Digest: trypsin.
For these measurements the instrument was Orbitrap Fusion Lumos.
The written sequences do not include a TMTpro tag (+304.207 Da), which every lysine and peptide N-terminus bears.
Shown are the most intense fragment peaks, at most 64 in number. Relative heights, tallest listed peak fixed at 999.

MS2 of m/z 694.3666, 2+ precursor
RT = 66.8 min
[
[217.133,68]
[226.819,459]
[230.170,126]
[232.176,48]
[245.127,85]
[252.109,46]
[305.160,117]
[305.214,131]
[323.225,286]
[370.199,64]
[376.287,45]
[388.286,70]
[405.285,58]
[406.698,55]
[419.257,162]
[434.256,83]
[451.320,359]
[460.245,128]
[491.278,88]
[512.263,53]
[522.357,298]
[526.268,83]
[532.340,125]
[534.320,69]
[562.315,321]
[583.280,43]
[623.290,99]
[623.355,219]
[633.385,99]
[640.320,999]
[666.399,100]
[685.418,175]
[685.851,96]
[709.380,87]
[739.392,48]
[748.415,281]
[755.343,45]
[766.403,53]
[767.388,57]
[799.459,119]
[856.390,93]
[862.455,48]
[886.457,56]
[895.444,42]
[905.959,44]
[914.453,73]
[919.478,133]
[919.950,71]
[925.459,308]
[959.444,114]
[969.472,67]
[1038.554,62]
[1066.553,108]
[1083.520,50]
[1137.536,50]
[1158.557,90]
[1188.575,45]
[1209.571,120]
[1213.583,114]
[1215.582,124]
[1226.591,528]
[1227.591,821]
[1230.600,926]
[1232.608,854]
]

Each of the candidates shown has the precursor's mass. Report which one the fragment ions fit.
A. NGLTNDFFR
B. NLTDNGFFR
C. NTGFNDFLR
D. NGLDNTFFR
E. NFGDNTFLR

Answer: B
The b and y ions that match come to 4 for A, 12 for B, 2 for C, 4 for D and 3 for E.

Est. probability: 0.99
Peak assignments:
- 526.268: y4+
- 640.320: y5+
- 755.343: y6+
- 856.390: y7+
- 969.472: y8+
- 419.257: b1+
- 532.340: b2+
- 633.385: b3+
- 748.415: b4+
- 862.455: b5+
- 919.478: b6+
- 1066.553: b7+
- 305.160: y2-NH3+
- 623.290: y5-NH3+
- 1038.554: a7+
- 685.851: prec-NH3++
- 305.214: tag ion